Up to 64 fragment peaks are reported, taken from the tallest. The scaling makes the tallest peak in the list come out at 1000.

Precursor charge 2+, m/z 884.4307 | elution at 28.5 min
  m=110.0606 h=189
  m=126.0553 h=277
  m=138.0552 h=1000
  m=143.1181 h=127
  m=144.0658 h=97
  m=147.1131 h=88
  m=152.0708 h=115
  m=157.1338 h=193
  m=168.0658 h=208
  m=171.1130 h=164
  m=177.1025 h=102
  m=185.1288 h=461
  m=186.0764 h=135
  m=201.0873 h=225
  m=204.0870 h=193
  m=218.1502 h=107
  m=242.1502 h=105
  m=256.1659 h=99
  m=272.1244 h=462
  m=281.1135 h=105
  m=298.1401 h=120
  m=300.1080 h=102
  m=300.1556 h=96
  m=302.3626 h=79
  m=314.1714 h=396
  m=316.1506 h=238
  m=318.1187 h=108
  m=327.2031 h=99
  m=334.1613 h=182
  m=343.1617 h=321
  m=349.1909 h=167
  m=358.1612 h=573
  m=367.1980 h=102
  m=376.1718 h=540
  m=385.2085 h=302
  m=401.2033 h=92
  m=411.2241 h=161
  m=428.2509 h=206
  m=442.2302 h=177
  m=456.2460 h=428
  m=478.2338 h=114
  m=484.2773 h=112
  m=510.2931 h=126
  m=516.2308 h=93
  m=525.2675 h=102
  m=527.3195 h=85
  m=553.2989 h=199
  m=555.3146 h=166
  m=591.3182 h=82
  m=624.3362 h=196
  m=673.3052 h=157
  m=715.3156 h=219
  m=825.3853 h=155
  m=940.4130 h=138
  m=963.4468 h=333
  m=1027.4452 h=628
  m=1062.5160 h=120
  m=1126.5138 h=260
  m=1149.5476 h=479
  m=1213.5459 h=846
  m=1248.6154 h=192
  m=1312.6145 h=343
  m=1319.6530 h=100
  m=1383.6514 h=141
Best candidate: LAEAAVSVSDSM[Oxidation]LEMAK (prob. 0.99)
PTMs: oxidation on M12
Calculated mass: 1766.8430 Da
Mass error: +2.2 ppm
Cleavages seen: 14 of 16
Fragment matches:
  1213.5459 y11
  1027.4452 y9
  1149.5476 y11-64
  272.1244 AEA internal
  185.1288 b2
  456.2460 b5
  314.1714 b3
  1312.6145 y12
  963.4468 y9-64
  343.1617 AEAA internal
  385.2085 b4
  1126.5138 y10
  428.2509 a5
  624.3362 b7-18
  157.1338 a2
  1248.6154 y12-64
  349.1909 y3
  555.3146 b6
  825.3853 y7
  1383.6514 y13
  940.4130 y8
  1062.5160 y10-64
  478.2338 y4
  218.1502 y2
  242.1502 AAV internal
  367.1980 b4-18
  1319.6530 y13-64
  147.1131 y1
  527.3195 a6
  591.3182 y5

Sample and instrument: Sample origin: Legionella pneumophila. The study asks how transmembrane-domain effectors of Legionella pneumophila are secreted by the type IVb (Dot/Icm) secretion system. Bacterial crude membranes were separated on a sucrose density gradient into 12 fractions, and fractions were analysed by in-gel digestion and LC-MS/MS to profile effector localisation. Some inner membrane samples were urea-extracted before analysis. Protease used: trypsin. Fragmentation by HCD; spectra measured on Q Exactive.